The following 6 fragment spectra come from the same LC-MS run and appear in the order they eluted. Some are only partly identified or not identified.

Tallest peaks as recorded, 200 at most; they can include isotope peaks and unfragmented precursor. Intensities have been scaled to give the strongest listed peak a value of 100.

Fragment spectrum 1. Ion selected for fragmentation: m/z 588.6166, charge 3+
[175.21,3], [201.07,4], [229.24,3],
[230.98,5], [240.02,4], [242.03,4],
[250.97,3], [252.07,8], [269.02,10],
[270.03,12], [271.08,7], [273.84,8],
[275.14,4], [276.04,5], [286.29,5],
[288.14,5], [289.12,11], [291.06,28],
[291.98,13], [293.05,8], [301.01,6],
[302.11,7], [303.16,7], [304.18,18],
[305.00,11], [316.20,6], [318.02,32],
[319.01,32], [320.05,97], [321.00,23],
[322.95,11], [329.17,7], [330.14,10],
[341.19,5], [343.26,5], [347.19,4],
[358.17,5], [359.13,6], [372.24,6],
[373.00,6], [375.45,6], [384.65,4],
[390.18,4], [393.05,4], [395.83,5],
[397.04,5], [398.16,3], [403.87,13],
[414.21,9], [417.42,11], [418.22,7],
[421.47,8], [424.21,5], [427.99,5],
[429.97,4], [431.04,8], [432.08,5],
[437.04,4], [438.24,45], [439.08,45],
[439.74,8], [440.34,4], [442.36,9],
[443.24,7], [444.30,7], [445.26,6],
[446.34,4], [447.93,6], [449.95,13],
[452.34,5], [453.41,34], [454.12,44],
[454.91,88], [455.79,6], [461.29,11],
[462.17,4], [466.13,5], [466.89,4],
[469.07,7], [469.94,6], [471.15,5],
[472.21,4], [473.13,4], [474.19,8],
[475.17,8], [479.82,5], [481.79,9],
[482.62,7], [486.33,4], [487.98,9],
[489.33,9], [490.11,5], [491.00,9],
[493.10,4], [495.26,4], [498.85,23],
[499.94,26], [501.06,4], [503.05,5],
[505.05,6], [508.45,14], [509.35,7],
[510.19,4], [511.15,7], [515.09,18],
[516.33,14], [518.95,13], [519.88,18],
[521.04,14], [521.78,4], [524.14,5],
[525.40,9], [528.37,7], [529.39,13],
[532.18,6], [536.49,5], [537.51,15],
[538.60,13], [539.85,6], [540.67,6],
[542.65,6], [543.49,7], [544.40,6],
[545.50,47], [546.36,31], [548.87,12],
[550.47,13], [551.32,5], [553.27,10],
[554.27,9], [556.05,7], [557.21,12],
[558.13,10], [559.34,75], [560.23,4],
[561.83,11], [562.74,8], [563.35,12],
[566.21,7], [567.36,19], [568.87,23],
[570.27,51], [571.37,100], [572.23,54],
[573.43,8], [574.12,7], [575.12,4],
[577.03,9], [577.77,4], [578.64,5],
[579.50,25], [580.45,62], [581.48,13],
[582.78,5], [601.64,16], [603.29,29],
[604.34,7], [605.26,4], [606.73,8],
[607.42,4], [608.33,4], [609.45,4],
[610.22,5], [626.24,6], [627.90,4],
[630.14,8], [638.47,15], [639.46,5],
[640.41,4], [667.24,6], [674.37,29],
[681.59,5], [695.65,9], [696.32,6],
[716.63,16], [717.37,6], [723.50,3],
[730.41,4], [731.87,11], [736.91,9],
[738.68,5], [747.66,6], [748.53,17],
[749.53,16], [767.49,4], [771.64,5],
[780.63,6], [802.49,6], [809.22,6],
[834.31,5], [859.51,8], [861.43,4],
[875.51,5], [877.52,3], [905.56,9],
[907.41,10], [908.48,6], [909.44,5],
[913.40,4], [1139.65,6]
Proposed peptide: FGQGAHHAVGQAGNEAGR (0.98)
Labelled peaks:
175.21	y1
390.18	b4
403.87	b8^2
414.21	y4-H2O
453.41	b9^2
461.29	b5
462.17	b5 M+1
481.79	b10^2
545.50	b11^2
603.29	y6
604.34	y6 M+1
674.37	y7
716.63	y15^2
802.49	y8
859.51	y9
905.56	b9

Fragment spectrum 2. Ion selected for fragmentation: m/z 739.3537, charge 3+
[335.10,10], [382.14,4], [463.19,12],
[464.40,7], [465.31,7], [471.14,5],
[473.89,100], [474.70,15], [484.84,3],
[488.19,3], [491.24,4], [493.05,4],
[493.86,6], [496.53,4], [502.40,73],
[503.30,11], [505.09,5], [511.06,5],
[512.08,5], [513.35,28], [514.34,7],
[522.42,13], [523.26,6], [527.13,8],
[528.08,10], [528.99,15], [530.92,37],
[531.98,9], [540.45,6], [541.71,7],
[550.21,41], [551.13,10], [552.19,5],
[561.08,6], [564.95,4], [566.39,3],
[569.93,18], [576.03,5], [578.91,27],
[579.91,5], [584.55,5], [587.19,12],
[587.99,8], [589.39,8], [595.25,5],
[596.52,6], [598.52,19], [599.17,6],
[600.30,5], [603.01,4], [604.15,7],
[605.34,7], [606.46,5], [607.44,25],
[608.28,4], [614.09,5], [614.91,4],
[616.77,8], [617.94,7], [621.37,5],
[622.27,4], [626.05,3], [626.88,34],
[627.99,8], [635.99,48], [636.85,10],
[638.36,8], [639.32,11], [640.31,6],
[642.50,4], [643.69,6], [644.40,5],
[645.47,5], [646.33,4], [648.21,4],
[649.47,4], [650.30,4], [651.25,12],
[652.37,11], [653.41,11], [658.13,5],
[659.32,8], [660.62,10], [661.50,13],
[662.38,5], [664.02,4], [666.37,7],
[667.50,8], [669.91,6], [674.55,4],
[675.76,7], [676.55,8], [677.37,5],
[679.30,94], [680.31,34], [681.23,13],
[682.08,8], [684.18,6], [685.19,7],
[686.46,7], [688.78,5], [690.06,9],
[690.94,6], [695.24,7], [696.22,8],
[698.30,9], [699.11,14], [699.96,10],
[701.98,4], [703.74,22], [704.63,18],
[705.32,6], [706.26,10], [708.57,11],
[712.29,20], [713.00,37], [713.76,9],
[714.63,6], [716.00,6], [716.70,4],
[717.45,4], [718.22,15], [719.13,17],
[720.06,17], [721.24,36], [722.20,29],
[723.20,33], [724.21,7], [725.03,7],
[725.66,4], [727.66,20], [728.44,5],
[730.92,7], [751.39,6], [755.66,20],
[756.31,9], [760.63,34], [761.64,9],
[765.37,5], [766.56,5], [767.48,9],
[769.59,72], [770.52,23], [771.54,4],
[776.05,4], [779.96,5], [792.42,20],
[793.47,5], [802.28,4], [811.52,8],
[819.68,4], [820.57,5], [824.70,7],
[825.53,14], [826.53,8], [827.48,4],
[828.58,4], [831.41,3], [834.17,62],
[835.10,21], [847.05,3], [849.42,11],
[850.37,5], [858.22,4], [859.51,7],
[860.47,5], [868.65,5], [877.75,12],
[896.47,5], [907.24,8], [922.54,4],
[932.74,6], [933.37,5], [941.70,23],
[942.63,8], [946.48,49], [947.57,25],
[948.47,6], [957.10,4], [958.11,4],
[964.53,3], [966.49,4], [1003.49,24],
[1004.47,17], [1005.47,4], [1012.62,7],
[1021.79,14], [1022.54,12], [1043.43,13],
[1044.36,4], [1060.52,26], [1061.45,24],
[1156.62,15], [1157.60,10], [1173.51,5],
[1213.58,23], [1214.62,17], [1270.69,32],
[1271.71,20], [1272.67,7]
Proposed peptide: TAIHTAATEM[Oxidation]LGGPGIESQC[Carbamidomethyl]R (0.98)
Labelled peaks:
335.10	y2
463.19	y3
473.89	y8^2
502.40	y9^2
530.92	y10^2
550.21	y4
551.13	y4 M+1
595.25	b6
607.44	b12^2
626.88	b13-H2O^2
635.99	b13^2
666.37	b7
679.30	y5
680.31	y5 M+1
713.00	b15^2
760.63	b16-H2O^2
769.59	b16^2
792.42	y6
793.47	y6 M+1
834.17	b17^2
849.42	y7
850.37	y7 M+1
877.75	b18^2
896.47	b9
941.70	b19^2
946.48	y8
947.57	y8 M+1
1003.49	y9
1004.47	y9 M+1
1021.79	b20^2
1022.54	y19^2
1043.43	b10
1044.36	b10 M+1
1060.52	y10
1156.62	b11
1157.60	b11 M+1
1173.51	y11
1213.58	b12
1214.62	b12 M+1
1270.69	b13
1271.71	b13 M+1

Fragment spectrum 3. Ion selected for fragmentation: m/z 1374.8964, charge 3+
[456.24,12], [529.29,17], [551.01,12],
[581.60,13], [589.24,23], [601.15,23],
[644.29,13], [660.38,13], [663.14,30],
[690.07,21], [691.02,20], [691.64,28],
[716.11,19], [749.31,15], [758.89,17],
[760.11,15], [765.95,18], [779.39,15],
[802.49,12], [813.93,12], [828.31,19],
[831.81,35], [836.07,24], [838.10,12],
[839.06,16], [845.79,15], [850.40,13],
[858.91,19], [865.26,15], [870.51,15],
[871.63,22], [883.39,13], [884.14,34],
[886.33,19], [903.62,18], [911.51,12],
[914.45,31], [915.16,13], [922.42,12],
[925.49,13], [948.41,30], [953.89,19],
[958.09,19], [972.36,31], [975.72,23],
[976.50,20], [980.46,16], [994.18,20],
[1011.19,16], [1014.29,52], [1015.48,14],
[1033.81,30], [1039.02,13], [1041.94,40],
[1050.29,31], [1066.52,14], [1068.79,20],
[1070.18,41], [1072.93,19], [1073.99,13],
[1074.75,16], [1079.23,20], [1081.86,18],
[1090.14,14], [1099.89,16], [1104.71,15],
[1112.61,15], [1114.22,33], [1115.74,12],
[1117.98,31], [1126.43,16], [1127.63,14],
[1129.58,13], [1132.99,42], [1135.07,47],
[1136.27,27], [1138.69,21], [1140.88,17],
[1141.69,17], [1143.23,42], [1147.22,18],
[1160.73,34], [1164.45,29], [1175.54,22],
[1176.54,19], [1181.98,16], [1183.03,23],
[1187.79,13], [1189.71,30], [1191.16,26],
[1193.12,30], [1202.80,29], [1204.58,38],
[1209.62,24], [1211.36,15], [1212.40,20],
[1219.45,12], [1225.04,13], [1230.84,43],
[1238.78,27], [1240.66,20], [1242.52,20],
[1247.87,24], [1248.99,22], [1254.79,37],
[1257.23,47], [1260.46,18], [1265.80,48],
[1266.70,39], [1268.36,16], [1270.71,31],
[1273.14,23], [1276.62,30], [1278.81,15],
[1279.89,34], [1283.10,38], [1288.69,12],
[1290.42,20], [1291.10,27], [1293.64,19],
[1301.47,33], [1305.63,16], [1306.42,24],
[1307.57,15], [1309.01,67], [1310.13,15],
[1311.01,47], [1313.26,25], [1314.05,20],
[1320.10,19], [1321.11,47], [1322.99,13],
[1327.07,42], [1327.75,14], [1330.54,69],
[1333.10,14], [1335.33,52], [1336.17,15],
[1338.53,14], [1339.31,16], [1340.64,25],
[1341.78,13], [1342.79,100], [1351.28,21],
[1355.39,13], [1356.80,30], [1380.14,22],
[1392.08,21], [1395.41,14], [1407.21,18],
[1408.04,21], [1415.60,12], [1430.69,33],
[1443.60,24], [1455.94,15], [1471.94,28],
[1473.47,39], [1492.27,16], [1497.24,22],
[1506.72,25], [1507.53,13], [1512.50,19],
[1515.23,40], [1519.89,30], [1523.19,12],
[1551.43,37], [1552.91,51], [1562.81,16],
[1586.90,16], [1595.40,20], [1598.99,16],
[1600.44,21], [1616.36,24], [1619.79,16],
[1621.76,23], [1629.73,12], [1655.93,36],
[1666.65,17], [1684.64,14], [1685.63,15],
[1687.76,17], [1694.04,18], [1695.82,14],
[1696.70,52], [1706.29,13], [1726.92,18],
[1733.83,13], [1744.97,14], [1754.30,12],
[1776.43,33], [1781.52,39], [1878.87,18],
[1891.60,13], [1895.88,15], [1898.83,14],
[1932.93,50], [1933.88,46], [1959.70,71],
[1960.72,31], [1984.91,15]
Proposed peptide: unidentified

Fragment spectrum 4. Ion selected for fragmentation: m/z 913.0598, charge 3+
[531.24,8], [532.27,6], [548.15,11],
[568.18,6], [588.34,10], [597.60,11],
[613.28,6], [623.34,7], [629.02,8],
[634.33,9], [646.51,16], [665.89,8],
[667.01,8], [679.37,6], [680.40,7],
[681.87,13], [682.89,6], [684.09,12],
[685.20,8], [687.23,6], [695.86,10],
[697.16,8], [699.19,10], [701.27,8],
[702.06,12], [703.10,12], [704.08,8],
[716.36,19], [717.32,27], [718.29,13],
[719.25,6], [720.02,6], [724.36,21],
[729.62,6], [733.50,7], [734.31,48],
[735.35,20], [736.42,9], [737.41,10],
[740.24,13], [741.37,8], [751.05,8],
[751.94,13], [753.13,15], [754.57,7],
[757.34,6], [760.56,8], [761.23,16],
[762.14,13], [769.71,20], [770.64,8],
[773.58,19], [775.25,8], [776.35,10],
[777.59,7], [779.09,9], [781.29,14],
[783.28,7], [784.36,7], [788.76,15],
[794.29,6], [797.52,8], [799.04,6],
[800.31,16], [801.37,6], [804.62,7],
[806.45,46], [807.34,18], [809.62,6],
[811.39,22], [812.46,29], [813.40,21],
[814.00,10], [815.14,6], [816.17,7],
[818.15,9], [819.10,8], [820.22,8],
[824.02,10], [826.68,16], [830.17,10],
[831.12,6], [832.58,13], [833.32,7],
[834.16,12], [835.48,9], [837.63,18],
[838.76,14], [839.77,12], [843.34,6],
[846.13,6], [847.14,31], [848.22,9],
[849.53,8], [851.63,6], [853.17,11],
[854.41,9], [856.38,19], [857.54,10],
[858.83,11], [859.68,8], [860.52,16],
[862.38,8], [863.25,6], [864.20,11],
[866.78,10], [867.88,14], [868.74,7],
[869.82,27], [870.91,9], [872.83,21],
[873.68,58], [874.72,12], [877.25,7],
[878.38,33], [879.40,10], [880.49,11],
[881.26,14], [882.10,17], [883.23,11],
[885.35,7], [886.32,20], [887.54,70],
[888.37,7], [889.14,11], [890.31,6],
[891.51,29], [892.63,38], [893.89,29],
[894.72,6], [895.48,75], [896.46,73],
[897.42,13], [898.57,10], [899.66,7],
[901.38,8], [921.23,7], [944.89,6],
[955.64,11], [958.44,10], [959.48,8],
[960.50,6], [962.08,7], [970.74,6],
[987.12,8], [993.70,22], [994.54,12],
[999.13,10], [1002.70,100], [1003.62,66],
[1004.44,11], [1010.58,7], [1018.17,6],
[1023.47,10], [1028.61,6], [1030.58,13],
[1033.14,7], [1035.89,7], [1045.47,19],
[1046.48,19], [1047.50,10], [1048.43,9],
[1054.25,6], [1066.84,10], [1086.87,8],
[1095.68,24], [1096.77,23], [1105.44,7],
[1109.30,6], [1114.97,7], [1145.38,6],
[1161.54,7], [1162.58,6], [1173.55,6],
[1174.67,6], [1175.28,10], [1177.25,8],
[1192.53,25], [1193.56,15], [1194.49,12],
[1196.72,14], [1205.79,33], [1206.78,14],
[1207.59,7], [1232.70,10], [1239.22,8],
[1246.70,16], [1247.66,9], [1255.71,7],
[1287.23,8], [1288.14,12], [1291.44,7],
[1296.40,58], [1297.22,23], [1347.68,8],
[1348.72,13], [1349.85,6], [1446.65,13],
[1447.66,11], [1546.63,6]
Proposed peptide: GGNVGYGEPSDQADVVM[Oxidation]SM[Oxidation]STDDFVK (0.99)
Labelled peaks:
548.15	b6
623.34	y5
724.36	y6
734.31	b8
735.35	b8 M+1
773.58	b16^2
811.39	y7
847.14	b17^2
853.17	y15^2
958.44	y8
1002.70	y18^2
1045.47	y9
1095.68	y20^2
1161.54	b12
1162.58	b12 M+1
1192.53	y10
1193.56	y10 M+1
1205.79	y22^2
1291.44	y11
1296.40	b25^2
1347.68	b14
1446.65	b15
1447.66	b15 M+1

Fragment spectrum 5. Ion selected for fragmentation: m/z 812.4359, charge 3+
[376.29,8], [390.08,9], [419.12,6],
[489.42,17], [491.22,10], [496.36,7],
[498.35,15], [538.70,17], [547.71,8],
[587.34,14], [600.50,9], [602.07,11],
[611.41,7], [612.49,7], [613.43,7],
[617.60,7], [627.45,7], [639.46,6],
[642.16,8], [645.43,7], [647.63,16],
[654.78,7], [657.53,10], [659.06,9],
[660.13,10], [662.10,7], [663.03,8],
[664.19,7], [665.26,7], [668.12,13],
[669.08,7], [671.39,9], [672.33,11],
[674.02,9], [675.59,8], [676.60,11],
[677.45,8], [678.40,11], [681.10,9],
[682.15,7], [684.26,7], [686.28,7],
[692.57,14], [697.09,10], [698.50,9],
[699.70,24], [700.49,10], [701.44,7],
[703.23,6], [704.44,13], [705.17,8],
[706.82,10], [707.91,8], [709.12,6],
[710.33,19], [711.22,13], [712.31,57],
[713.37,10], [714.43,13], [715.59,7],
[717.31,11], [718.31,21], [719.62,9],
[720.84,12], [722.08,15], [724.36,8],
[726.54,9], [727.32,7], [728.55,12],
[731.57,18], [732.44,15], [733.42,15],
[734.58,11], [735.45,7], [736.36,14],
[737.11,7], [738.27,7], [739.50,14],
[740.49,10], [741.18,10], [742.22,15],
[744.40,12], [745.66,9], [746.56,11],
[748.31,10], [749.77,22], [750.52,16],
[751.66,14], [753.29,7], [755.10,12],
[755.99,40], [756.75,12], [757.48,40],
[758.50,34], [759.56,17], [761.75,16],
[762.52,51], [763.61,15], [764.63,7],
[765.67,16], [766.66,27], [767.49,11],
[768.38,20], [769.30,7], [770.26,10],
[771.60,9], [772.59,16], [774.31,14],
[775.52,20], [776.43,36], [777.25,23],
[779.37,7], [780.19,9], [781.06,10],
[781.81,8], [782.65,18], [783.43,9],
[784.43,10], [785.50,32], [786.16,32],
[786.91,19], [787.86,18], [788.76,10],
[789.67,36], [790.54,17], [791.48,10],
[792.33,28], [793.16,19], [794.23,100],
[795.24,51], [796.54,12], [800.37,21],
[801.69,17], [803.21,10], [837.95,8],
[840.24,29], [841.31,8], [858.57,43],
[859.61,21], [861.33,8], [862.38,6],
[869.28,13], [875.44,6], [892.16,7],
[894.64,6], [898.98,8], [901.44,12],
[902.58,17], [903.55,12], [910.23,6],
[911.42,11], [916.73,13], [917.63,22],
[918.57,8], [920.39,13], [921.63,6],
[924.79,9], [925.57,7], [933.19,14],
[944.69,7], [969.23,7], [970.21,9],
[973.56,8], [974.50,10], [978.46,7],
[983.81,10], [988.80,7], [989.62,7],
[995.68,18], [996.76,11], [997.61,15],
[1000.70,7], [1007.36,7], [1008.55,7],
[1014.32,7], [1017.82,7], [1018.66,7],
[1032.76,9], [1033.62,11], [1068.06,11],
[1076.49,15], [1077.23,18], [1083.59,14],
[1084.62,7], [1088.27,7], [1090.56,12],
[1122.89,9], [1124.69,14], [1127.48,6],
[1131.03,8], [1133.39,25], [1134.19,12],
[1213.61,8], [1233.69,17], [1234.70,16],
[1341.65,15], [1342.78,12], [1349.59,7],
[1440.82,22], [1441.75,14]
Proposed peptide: AVLSAEQLRDEEVHTGLGELLR (0.99)
Labelled peaks:
587.34	y5
612.49	y11^2
671.39	b12^2 or a7
755.99	y20^3
757.48	y7
789.67	b14^2
840.24	b15^2
858.57	y8
859.61	y8 M+1
933.19	y16^2
995.68	y9
996.76	y9 M+1
997.61	y17^2
1083.59	b10
1084.62	b10 M+1
1133.39	y20^2
1341.65	b12
1342.78	b12 M+1
1440.82	b13
1441.75	b13 M+1

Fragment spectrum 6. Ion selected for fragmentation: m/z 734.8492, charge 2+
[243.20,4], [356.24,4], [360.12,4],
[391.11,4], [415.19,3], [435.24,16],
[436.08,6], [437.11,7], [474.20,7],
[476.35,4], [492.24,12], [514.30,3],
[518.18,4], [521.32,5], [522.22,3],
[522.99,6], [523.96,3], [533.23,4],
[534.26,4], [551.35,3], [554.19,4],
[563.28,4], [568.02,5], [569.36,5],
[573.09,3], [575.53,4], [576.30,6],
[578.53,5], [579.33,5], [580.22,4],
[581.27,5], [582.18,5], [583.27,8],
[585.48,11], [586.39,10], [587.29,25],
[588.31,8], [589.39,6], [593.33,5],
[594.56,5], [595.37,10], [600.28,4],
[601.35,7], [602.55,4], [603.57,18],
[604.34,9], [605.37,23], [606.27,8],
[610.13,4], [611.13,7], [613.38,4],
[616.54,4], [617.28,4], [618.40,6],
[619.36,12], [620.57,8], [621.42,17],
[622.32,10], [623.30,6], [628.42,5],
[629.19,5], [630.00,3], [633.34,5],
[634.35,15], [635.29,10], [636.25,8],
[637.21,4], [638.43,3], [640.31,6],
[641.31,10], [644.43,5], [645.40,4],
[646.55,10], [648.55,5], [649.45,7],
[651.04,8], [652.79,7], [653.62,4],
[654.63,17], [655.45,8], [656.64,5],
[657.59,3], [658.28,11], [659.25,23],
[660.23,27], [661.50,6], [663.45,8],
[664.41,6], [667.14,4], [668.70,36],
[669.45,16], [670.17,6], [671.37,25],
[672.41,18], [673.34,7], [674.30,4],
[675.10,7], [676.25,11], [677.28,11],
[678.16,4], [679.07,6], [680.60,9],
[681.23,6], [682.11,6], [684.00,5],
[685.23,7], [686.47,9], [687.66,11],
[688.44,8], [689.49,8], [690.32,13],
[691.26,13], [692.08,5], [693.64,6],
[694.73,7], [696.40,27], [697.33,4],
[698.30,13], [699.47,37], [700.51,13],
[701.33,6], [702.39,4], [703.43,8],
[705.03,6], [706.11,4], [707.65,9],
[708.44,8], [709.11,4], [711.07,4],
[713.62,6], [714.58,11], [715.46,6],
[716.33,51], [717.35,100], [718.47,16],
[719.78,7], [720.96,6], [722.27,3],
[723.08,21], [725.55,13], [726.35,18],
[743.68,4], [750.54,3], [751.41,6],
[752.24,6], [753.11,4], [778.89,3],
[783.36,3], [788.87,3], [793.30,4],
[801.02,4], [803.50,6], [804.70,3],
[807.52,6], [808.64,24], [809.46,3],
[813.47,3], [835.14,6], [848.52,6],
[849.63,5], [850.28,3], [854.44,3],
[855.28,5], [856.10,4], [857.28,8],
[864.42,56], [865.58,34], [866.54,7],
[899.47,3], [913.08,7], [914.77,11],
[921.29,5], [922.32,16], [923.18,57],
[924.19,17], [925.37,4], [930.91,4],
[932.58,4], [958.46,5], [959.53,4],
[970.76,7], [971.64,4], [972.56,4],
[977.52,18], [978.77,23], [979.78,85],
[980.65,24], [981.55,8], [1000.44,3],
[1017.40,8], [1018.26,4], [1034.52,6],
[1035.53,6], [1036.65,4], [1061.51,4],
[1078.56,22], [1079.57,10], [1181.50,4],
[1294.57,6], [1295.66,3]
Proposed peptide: DFQTLENWM[Oxidation]LR (0.99)
Labelled peaks:
391.11	b3
435.24	y3
474.20	b4-H2O
492.24	b4
587.29	b5-H2O
605.37	b5
606.27	b5 M+1
621.42	y4
716.33	b6-H2O
864.42	y6
865.58	y6 M+1
977.52	y7
1034.52	b8
1078.56	y8
1079.57	y8 M+1
1181.50	b9
1294.57	b10
1295.66	b10 M+1

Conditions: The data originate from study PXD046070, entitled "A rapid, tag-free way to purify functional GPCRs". The sample material stems from Chlorocebus aethiops. A tag-free affinity method uses the G-protein alpha C-terminal peptide coupled to a resin to purify active GPCRs such as rhodopsin and the beta2 adrenergic receptor. Purified beta2AR-1D4 fractions were run on a gel, and two gel bands (the receptor band and a 75 kDa band) were excised and identified by mass spectrometry. Sample details: material: affinity-purified beta2 adrenergic receptor fractions, gel band; treatment: Galpha C-terminal peptide affinity purification. Protease: trypsin. MS/MS on Orbitrap Fusion, fragmentation by CID. Fragment masses are of low resolution, good to about 0.5 m/z.